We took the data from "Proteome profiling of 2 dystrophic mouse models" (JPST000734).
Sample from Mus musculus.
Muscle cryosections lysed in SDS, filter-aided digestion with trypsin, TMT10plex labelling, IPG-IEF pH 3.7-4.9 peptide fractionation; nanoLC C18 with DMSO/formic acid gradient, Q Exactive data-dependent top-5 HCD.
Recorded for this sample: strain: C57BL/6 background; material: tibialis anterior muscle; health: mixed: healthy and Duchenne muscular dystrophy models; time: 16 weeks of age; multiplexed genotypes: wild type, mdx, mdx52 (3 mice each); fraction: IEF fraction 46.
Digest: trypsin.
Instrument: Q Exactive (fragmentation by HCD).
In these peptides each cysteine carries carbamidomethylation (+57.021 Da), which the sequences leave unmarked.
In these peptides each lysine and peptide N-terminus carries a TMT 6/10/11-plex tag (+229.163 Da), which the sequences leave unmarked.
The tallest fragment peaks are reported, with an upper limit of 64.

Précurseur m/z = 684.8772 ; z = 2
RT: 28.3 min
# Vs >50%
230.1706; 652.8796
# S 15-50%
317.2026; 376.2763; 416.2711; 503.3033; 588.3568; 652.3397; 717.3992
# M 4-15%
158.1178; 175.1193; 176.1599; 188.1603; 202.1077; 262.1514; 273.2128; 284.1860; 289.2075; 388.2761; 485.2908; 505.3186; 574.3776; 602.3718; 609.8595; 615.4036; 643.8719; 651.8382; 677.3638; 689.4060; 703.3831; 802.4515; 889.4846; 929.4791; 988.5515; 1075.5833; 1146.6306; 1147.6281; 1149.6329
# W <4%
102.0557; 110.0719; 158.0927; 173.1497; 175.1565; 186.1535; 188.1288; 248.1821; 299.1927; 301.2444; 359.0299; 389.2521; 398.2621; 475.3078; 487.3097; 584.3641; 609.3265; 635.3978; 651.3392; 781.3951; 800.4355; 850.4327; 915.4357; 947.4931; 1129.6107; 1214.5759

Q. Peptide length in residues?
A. 8 amino acid residues.

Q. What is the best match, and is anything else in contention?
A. SVSVDM[Oxidation]EK
Chance of being right: 0.99

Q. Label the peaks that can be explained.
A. y1 = 376.2763, y2 = 505.3186, b1 = 317.2026, b2 = 416.2711, b3 = 503.3033, b4 = 602.3718, b5 = 717.3992, y2-H2O = 487.3097, y3-CH4SO = 588.3568, y4-CH4SO = 703.3831, y5-CH4SO = 802.4515, y6-CH4SO = 889.4846, y7-CH4SO = 988.5515, b2-H2O = 398.2621, b3-H2O = 485.2908, b4-H2O = 584.3641, b6-CH4SO = 800.4355, b7-CH4SO = 929.4791, a1 = 289.2075, a2 = 388.2761, a3 = 475.3078, a4 = 574.3776, a5 = 689.4060, p-CH4SO++ = 652.8796, E immonium = 102.0557, cleaved tag = 230.1706

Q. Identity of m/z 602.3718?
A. Ion: b4. m/z: 602.3718. Corresponds to the first 4 residues (SVSV), charge 1+.